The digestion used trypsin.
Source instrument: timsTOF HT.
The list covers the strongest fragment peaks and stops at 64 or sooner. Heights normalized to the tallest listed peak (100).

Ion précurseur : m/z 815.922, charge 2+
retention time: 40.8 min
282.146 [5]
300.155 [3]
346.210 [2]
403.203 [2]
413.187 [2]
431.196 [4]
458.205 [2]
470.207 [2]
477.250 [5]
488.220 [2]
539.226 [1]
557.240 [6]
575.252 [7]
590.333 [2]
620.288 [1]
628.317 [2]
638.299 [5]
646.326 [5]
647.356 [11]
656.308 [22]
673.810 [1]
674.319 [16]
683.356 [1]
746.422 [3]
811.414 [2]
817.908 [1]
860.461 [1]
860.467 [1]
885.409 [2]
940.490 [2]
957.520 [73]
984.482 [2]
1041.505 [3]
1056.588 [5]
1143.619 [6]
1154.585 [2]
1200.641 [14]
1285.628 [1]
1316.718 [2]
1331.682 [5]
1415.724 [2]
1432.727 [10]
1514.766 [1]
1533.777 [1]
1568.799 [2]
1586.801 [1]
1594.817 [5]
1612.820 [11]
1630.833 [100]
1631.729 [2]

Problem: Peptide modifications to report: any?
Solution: None.

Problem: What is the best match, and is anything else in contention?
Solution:
1) PTTMGSVPNVGLMAQK (confident, 99%)

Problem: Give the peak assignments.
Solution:
282.15 → b3-H2O
300.16 → b3
346.21 → y3
403.20 → a4
413.19 → b4-H2O
431.20 → b4
470.21 → b5-H2O
477.25 → y4
488.22 → b5
557.24 → b6-H2O
575.25 → b6
590.33 → y5
646.33 → a7
647.36 → y6
656.31 → b7-H2O
674.32 → b7
746.42 → y7
860.47 → y8
885.41 → b9
940.49 → y9-NH3
957.52 → y9
984.48 → b10
1041.51 → b11
1056.59 → y10
1143.62 → y11
1154.59 → b12
1200.64 → y12
1285.63 → b13
1331.68 → y13
1432.73 → y14
1533.78 → y15
1630.83 → precursor